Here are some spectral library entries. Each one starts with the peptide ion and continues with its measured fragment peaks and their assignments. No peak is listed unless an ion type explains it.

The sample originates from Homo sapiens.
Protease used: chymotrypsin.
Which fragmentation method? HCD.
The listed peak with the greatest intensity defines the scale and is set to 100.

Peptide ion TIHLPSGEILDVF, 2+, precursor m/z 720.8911
166.087 (19) <y1>, 187.108 (18) <internal-DV-CO>, 187.144 (4) <a2>
199.181 (4) <internal-IL-CO>, 215.103 (14) <internal-DV>, 215.139 (3) <b2>
227.176 (4) <internal-IL>, 229.119 (14) <internal-LD>, 251.151 (4) <internal-IH>
265.155 (20) <y2>, 328.188 (4) <internal-LDV>, 342.203 (16) <internal-ILD>
352.199 (21) <b3>, 371.157 (3) <internal-PSGE>, 409.215 (3) <b8-H2O 2+>
418.220 (13) <b8 2+>, 437.289 (4) <a4>, 465.284 (38) <b4>
465.757 (5) <b9-H2O 2+>, 474.763 (24) <b9 2+>, 484.242 (5) <internal-PSGEI>
522.299 (3) <b10-H2O 2+>, 531.305 (9) <b10 2+>, 579.813 (3) <b11-H2O 2+>
588.818 (18) <b11 2+>, 597.326 (4) <internal-PSGEIL>, 649.369 (4) <b6>
706.390 (4) <b7>, 807.437 (3) <a8>, 817.422 (3) <b8-H2O>
835.433 (91) <b8>, 920.522 (4) <a9>, 930.507 (5) <b9-H2O>
948.517 (78) <b9>, 1061.601 (17) <b10>, 1158.618 (3) <b11-H2O>
1176.629 (100) <b11>, 1275.698 (8) <b12>
Estimated probability: 99%

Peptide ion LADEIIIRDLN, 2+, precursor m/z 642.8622
133.061 (17) <y1>, 157.134 (35) <a2>, 185.129 (32) <b2>
187.072 (4) <internal-AD>, 199.181 (2) <internal-II-CO>, 217.083 (4) <internal-DE-CO>
227.176 (3) <internal-II>, 229.119 (3) <y2-NH3>, 243.135 (4) <internal-EI>
245.078 (25) <internal-DE>, 246.146 (2) <y2>, 300.157 (31) <b3>
316.115 (13) <internal-ADE>, 338.209 (2) <internal-EII-H2O>, 356.220 (2) <internal-EII>
358.162 (18) <internal-DEI>, 385.221 (2) <internal-IRD>, 401.205 (13) <a4>
411.189 (6) <b4-H2O>, 429.200 (45) <b4>, 471.247 (6) <internal-DEII>
498.306 (4) <internal-IIRD>, 500.249 (5) <y4-NH3>, 514.290 (14) <a5>
517.275 (34) <y4>, 520.295 (5) <b9 2+>, 524.274 (4) <b5-H2O>
542.284 (21) <b5>, 613.333 (8) <y5-NH3>, 627.374 (2) <a6>
630.360 (55) <y5>, 655.369 (7) <b6>, 726.418 (17) <y6-NH3>
743.444 (100) <y6>, 839.502 (7) <y7-NH3>, 856.529 (41) <y7>
924.555 (6) <b8>, 967.561 (2) <y8-H2O>, 968.547 (7) <y8-NH3>
985.571 (17) <y8>, 1039.582 (17) <b9>, 1082.588 (2) <y9-H2O>
1083.573 (10) <y9-NH3>, 1100.599 (44) <y9>, 1124.671 (3) <a10>
1152.667 (8) <b10>, 1154.612 (3) <y10-NH3>, 1171.636 (14) <y10>
Estimated probability: 99%